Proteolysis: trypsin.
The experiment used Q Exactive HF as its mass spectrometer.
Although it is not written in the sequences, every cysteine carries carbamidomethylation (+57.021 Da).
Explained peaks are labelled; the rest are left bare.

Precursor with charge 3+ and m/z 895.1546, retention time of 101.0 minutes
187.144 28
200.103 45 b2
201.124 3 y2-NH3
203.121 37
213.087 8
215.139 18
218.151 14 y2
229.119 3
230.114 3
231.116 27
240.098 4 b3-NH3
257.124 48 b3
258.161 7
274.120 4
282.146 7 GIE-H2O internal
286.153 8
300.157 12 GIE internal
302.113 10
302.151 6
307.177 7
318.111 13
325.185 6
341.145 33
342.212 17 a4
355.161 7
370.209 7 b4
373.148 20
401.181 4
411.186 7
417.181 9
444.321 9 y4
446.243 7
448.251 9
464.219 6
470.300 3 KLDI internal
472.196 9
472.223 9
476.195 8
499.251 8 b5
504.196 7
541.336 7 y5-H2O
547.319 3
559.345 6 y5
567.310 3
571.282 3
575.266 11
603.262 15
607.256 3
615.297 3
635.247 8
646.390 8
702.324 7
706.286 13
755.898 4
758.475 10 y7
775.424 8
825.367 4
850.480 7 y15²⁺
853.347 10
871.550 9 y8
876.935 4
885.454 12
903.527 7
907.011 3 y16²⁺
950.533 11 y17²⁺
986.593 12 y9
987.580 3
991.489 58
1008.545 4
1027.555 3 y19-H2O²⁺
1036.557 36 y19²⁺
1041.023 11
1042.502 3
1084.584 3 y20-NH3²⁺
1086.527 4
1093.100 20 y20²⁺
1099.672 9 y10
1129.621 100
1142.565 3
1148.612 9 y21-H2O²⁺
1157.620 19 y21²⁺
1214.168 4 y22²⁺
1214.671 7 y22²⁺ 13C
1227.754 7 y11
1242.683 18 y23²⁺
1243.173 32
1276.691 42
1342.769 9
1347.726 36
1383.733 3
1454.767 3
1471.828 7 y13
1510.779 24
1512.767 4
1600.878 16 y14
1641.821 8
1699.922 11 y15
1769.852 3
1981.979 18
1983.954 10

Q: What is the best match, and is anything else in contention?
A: {"AQGIEIGDSLVEEDKLDIAKDLLAK": "very strong, 99%"}
Further peaks fit a co-eluting peptide: VMADWVPDQMYAFPEKEVVTATR (3+), giving b2 231.116, b3 302.151, b4 417.181, y4 448.251, y5 547.319, b5 603.262, y6 646.390, b6 702.324, y8 903.527, y10 1129.621, y11 1276.691, y12 1347.726, y13 1510.779, y14 1641.821, y17 1981.979